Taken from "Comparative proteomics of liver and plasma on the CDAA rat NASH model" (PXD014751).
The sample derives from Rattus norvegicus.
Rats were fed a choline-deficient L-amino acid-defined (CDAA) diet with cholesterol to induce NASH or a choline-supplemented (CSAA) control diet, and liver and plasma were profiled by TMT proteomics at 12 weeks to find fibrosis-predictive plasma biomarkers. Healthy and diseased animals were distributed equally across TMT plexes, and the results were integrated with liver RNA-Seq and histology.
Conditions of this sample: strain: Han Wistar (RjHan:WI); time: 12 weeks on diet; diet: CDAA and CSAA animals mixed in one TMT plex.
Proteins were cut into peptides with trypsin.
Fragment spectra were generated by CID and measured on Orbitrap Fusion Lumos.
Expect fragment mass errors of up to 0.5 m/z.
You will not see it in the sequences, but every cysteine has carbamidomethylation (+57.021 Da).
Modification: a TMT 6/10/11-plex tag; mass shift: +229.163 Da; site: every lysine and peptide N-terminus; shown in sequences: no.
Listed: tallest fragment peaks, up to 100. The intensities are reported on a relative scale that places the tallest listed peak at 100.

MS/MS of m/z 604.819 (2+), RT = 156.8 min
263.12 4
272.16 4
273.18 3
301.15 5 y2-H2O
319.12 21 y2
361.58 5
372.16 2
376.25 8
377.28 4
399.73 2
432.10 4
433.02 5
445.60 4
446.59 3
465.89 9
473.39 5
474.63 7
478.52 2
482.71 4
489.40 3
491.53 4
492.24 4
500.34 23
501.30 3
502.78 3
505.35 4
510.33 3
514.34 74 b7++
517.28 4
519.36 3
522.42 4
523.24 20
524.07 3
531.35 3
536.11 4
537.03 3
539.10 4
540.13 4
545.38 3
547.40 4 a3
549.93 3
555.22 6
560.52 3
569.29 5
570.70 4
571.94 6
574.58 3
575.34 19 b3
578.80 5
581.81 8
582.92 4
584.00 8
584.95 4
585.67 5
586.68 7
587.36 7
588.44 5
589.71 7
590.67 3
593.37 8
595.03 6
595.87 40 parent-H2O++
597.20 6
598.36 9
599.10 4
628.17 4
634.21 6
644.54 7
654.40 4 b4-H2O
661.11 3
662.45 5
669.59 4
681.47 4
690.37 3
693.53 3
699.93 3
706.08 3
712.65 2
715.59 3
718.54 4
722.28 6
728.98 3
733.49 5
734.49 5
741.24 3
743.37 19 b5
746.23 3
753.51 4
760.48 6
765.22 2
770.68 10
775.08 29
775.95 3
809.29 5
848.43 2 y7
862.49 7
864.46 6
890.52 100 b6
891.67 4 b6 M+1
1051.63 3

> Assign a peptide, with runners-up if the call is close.
1) MLTPAFHY (prob. 99%)